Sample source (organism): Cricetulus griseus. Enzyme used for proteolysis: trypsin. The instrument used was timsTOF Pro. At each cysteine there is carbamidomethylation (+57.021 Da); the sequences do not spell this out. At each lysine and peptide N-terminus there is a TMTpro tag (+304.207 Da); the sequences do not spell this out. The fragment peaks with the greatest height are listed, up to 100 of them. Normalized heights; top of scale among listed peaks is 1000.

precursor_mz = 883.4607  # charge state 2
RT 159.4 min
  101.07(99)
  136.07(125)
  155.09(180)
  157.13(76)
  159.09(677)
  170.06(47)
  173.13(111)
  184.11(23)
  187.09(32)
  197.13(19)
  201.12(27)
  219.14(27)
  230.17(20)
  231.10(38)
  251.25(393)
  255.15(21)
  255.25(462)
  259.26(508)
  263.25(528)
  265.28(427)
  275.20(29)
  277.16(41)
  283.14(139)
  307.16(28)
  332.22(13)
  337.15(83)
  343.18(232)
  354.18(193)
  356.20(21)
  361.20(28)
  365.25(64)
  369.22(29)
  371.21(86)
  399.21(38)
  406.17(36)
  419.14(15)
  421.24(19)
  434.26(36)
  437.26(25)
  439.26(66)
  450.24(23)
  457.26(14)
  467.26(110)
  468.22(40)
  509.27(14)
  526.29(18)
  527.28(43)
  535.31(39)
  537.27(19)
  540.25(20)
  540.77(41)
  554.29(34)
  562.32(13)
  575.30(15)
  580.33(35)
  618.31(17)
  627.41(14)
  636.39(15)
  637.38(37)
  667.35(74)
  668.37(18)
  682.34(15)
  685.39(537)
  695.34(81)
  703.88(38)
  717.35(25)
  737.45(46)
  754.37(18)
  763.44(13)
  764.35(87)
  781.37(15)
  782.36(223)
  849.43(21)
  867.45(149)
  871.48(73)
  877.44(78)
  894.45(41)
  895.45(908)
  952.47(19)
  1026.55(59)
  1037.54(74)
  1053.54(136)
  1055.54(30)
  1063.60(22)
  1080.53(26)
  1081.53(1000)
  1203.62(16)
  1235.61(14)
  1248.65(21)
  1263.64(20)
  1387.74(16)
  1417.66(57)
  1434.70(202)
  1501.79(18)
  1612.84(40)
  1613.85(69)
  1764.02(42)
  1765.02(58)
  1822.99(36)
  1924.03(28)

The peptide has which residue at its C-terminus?
Leucine or isoleucine (L/I).

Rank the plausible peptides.
ETCSLWPGQALSL (0.99)

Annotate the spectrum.
imm. Q (101.07), imm. W (159.09), y2-H2O (201.12), y2 (219.14), internal PGQ (283.14), y3 (332.22), internal PGQA (354.18), b1 (434.26), internal PGQAL (467.26), b2 (535.31), internal PGQALS (554.29), a3 (667.35), y7-NH3 (668.37), y7 (685.39), b3 (695.34), a4 (754.37), b4-H2O (764.35), b4 (782.36), a5 (867.45), y8 (871.48), b5-H2O (877.44), b5 (895.45), a6 (1053.54), b6 (1081.53), b8 (1235.61), b10-NH3 (1417.66), b10 (1434.70)

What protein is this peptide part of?
Spermidine synthase (Srm, A0A8C2M5T6), residues 23 to 35.

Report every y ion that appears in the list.
y2, y3, y7 and y8.